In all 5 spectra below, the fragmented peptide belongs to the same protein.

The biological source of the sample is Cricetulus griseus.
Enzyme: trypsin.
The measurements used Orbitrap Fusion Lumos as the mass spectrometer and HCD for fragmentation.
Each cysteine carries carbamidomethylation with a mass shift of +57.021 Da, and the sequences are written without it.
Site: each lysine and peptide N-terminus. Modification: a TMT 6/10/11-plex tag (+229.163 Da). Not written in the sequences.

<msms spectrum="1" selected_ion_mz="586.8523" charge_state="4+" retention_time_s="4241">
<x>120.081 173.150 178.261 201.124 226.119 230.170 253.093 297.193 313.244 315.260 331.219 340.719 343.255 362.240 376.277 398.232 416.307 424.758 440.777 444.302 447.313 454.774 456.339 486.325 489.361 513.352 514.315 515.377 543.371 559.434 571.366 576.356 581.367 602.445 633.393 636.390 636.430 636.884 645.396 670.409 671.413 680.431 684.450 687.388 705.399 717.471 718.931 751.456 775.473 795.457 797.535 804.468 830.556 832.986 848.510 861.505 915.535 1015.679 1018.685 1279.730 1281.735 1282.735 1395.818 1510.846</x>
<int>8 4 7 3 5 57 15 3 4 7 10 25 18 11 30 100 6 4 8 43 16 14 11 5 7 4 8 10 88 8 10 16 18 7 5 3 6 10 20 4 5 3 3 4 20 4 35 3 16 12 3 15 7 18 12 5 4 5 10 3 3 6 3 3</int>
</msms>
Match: TLVHDLFQKVEEAK 99%
Fragment matches:
b5++: 398.232
b3: 543.371
cleaved tag: 230.170
b2: 444.302
y8++: 718.931
y1: 376.277
b4++: 340.719
y4: 705.399
y7++: 645.396
y6++: 581.367
y10++: 832.986
y2: 447.313
y9++: 775.473
y3: 576.356
y5: 804.468
internal HD: 253.093
b6++: 454.774
b5: 795.457
b1: 331.219
a3: 515.377
y7-NH3++: 636.884
immonium F: 120.081
b9+++: 514.315
a2: 416.307
internal FQK: 633.393
internal QK: 486.325
y4-H2O: 687.388
y7-H2O++: 636.390
b4: 680.431

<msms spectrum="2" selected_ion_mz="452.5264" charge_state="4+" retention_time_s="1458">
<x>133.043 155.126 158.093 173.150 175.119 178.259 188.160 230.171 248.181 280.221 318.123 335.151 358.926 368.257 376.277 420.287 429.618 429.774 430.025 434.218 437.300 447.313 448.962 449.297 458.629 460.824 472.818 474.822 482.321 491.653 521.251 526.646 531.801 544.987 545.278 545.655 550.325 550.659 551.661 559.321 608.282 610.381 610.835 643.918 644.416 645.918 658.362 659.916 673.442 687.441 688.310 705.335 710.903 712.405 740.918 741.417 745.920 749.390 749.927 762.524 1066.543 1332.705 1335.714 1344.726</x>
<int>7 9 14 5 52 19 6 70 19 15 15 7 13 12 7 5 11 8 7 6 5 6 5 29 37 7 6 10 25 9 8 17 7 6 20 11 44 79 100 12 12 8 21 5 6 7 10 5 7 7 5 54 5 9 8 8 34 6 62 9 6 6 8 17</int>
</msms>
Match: KGTKPSSVCR 99%
Fragment matches:
cleaved tag: 230.171
y6: 705.335
y1: 175.119
b7+++: 458.629
y9++: 610.835
y2-NH3: 318.123
y1-NH3: 158.093
y5: 608.282
b4+++: 368.257
b6+++: 429.618
b8+++: 491.653
y4: 521.251
immonium C(cam): 133.043
b7++: 687.441
y7++: 531.801
y2: 335.151
y3: 434.218
b6++ isotope: 644.416
y6-NH3: 688.310
b6++: 643.918

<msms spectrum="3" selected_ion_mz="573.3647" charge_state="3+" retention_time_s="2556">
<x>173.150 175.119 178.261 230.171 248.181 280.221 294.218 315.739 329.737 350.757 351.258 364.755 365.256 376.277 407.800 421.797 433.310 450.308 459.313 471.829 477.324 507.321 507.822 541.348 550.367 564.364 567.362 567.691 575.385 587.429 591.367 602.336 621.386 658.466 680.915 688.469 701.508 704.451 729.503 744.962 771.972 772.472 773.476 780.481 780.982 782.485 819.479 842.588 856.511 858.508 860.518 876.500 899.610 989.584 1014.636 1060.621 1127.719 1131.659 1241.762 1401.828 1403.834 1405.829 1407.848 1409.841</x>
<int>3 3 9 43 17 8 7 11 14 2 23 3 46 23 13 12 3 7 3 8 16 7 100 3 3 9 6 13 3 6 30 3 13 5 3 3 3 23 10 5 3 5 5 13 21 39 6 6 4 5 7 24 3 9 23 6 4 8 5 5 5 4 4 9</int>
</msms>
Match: KAAIGDINTK 99%
Fragment matches:
b6++: 507.822
b3++: 365.256
cleaved tag: 230.171
y3: 591.367
y6: 876.500
b6: 1014.636
y4: 704.451
y1: 376.277
y2: 477.324
b2++: 329.737
precursor-NH3+++: 567.691
b8++: 621.386
b4++: 421.797
b3: 729.503
b7++: 564.364
y7: 989.584
y9: 1131.659
b5++: 450.308
b1++: 294.218
b1: 587.429
precursor-H2O+++: 567.362
y5: 819.479
b4: 842.588
y8: 1060.621
b2: 658.466
b8: 1241.762
b7: 1127.719
y2-H2O: 459.313
a3: 701.508
b5: 899.610

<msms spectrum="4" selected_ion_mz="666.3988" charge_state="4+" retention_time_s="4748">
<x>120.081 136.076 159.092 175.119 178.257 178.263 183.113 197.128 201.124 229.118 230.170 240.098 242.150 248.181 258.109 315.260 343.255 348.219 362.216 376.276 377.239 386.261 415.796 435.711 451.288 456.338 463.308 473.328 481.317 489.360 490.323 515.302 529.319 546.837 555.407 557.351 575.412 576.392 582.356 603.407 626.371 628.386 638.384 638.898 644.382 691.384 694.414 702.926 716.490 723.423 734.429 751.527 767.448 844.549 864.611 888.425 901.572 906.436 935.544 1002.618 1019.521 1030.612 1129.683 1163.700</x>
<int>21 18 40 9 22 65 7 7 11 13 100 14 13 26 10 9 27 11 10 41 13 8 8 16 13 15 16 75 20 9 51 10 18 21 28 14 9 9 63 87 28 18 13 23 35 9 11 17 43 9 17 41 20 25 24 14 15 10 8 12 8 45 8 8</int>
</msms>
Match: FLILQGEVEQIAMMKPK 99%
Fragment matches:
cleaved tag: 230.170
b3: 603.407
y2: 473.328
y6++: 582.356
b2: 490.323
b7: 1030.612
b4: 716.490
y1: 376.276
b5: 844.549
y7++: 638.898
y5++: 546.837
immonium F: 120.081
y9++: 767.448
y4++: 481.317
y8++: 702.926
b6: 901.572
internal EQ-H2O: 240.098
internal EV: 229.118
internal LQ: 242.150
b1: 377.239
a7: 1002.618
internal EV-CO: 201.124
y8-NH3++: 694.414
internal EQ: 258.109
internal AMMK: 691.384
a3: 575.412
y3++: 415.796
y6: 1163.700
b8: 1129.683

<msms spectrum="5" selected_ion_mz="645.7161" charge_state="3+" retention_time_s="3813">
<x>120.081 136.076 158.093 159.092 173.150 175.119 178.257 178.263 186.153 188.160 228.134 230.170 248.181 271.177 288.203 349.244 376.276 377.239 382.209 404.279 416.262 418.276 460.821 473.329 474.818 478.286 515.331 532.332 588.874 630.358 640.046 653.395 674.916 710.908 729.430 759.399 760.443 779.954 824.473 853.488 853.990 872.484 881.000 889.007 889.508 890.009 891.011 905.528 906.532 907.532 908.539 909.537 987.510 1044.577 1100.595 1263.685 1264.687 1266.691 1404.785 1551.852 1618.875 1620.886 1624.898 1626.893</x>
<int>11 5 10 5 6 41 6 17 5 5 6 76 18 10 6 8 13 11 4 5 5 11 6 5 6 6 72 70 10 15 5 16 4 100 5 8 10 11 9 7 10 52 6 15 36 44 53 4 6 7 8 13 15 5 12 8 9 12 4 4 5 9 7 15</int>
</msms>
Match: FTKLDLEDVQLR 99%
Fragment matches:
b8++: 710.908
cleaved tag: 230.170
y4: 515.331
b5++: 532.332
y7: 872.484
y1: 175.119
b7++: 653.395
y5: 630.358
y8: 987.510
y9: 1100.595
b1: 377.239
y11++: 779.954
b3++: 418.276
immonium F: 120.081
y2-NH3: 271.177
b6++: 588.874
b9++: 760.443
y1-NH3: 158.093
b10++: 824.473
a1: 349.244
y6: 759.399
b2: 478.286
y2: 288.203
b4++: 474.818
internal VQ: 228.134
y10++: 729.430
y3: 416.262
precursor-NH3+++: 640.046

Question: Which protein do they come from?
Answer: Structural maintenance of chromosomes protein (Smc4, A0A8C2MZE3).

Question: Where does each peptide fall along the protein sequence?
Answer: KGTKPSSVCR (4-13), FLILQGEVEQIAMMKPK (223-239), FTKLDLEDVQLR (388-399), KAAIGDINTK (536-545), TLVHDLFQKVEEAK (572-585).

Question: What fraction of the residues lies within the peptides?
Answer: Sequence coverage is 5% (63 of 1286 residues).